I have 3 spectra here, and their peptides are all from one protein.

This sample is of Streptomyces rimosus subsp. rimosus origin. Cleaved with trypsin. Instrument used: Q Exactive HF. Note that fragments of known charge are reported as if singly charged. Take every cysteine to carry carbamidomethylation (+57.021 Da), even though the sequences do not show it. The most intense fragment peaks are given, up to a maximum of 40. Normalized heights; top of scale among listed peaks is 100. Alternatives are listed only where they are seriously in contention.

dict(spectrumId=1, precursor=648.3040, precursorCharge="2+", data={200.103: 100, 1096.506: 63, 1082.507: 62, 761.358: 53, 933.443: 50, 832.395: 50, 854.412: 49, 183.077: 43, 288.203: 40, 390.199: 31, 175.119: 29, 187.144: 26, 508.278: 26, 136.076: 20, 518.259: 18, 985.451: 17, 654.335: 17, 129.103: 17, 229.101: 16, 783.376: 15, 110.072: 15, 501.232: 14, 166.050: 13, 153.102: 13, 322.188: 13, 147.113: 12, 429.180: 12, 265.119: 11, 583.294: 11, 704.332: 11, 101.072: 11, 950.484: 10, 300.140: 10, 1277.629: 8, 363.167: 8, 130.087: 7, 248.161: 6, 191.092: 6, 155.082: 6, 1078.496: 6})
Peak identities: y1 147.113, y4 390.199, y5 518.259, y6 704.332, y7 761.358, y8 832.395, y9 933.443, y10 1096.506, b2 200.103, b3 363.167, y1-H2O 129.103, y1-NH3 130.087, y5-NH3 501.232, y10-H2O 1078.496, b2-NH3 183.077, int. YT 265.119, imm(Q) 101.072, imm(Y) 136.076
Rank 1: AQYTAGWQGGEK - 99%

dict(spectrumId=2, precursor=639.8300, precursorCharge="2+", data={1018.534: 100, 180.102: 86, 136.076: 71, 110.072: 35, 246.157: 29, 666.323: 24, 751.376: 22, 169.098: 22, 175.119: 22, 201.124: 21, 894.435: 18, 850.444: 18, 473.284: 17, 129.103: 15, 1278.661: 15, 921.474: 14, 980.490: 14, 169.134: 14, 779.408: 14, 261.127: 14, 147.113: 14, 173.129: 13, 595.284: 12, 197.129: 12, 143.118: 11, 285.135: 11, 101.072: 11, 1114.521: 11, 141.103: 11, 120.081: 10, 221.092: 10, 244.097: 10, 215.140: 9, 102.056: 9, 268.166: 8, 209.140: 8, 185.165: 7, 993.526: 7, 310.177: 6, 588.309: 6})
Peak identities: y1 175.119, y4 473.284, y5 588.309, y6 751.376, y7 850.444, y8 921.474, y9 1018.534, b2 261.127, b2-CH4SO 197.129, prec 1278.661, int. PAV 268.166, imm(Y) 136.076
Rank 1: LM[Oxidation]PAVYDLANR - 99%

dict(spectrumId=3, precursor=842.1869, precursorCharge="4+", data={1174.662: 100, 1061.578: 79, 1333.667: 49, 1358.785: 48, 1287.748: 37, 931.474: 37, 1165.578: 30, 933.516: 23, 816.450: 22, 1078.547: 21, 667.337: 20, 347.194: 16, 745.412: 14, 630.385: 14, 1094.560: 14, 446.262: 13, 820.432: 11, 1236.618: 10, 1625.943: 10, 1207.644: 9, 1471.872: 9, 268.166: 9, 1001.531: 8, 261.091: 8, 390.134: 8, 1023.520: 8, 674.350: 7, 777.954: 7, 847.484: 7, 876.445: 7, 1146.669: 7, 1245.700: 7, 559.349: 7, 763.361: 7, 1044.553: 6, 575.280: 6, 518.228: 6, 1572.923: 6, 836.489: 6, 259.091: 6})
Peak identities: y3 347.194, y4 446.262, y5 559.349, y6 630.385, y7 745.412, y8 816.450, y9 931.474, y10 1078.547, y11 1165.578, y12 1236.618, y13 1333.667, y13 2+ 667.337, b7 820.432, b8 933.516, b9 1061.578, b10 1174.662, b11 1287.748, b12 1358.785, b13 1471.872, b14 1572.923, b9-NH3 1044.553, b14-H2O 2+ 777.954, b15-H2O 1625.943, a10 1146.669, int. EE 259.091, int. ME 261.091, int. MEE 390.134, int. PASFD 518.228
Rank 1: DVIQNHLLQLLALTAMEEPASFDADALVAEK - 99%

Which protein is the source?
Glucose-6-phosphate 1-dehydrogenase (zwf, A0ABY3ZA83).

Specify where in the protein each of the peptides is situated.
LMPAVYDLANR (38-48), DVIQNHLLQLLALTAMEEPASFDADALVAEK (256-286), AQYTAGWQGGEK (306-317).

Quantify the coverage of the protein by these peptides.
Of 507 residues, they cover 54 (11%).